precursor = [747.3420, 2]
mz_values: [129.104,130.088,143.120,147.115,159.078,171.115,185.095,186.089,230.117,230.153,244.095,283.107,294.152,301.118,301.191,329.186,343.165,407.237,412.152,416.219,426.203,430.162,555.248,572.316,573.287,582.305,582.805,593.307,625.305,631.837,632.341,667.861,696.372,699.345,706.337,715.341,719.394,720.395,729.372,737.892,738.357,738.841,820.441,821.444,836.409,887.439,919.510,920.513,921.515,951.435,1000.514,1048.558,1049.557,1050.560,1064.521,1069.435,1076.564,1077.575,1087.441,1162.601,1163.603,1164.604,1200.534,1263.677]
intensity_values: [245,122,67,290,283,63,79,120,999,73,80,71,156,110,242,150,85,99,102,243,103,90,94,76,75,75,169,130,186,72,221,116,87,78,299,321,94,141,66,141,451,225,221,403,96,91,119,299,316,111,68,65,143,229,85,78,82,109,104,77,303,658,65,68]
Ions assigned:
129.104  y1-H2O
130.088  y1-NH3
147.115  y1
230.153  y2-CH4SO
294.152  y2
407.237  y3
412.152  b4-H2O
430.162  b4
593.307  y10-CH4SO 2+
625.305  y10 2+
699.345  y5
715.341  precursor-CH4SO 2+
836.409  y6
887.439  y7-CH4SO
951.435  y7
1064.521  y8
1069.435  b9-H2O
1087.441  b9
1200.534  b10
Suggested sequence: EDGQLDHYELM[+15.9949]K
Reliability: 0.99
Next best: -
Mods: oxidation on M11; Elemental formula: C63H96N16O24S; Calculated mass: 1492.6504 Da; Mass error: +12.7 ppm; Share of listed intensity explained: 23%; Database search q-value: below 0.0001; Precursor neutral mass: 1492.669 Da
Probable co-eluting peptide: TGAVNEVTFRPGDK/2 at m/z 745.89, with b2 159.078, b3 230.117, b4 329.186, y4 416.219, y6 719.394, y7 820.441, y8 919.510, y9 1048.558, y10 1162.601

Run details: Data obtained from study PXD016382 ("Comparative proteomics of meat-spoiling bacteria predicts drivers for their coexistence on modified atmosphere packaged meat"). Sample details: material: bacterial cells; medium: meat simulation medium; time: exponential growth phase. The peptides result from digestion with trypsin. Acquisition details: instrument Q Exactive HF-X, fragmentation HCD.